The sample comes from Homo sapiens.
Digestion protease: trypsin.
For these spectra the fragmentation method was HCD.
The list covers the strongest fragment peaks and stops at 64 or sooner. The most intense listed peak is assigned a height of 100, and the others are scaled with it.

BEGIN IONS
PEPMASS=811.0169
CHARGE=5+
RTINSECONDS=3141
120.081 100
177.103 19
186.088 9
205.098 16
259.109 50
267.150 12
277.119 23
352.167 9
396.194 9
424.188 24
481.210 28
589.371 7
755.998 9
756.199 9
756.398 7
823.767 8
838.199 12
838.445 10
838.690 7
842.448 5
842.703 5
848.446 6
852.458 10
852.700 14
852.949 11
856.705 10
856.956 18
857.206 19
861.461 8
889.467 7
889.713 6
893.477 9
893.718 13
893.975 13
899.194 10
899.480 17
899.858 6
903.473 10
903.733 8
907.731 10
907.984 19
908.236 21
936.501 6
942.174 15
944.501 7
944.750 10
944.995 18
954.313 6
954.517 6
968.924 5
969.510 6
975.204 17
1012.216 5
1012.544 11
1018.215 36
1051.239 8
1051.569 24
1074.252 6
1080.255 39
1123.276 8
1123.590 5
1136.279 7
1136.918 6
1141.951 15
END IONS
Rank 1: [Acetyl]-SFFGFGQSVEVEILLNDAESRKRAEHKTEDGKKEK
Probability correct: 90%
Runners-up: none close
Modifications: acetylation on the N-terminus; Chemical formula: C177H280N50O59; Theoretical neutral mass: 4050.0447 Da; Error: +0.8 ppm; Cleavages seen: 13 of 34; From protein: Vacuolar protein sorting-associated protein 26B (VPS26B, Q4G0F5); Position in protein: 2-36; Precursor neutral mass: 4050.048 Da; Stretches of unproven order: S1-F2, G6-Q7, E12-I13, L15-R21, K22-D30, G31-K35
Assignments:
m/z 589.371: y5
m/z 842.448: y14^2
m/z 823.767: y21^3
m/z 861.461: y22^3
m/z 942.174: y24^3
m/z 975.204: y25^3
m/z 1018.215: y26^3
m/z 1051.239: y27^3
m/z 1080.255: y28^3
m/z 1141.951: y30^3
m/z 277.119: b2
m/z 424.188: b3
m/z 481.210: b4
m/z 259.109: b2-H2O
m/z 396.194: a3
m/z 177.103: internal-FG-CO
m/z 186.088: internal-GQ
m/z 205.098: internal-FG
m/z 352.167: internal-FFG
m/z 120.081: F immonium
m/z 1051.569: y27^3 isotope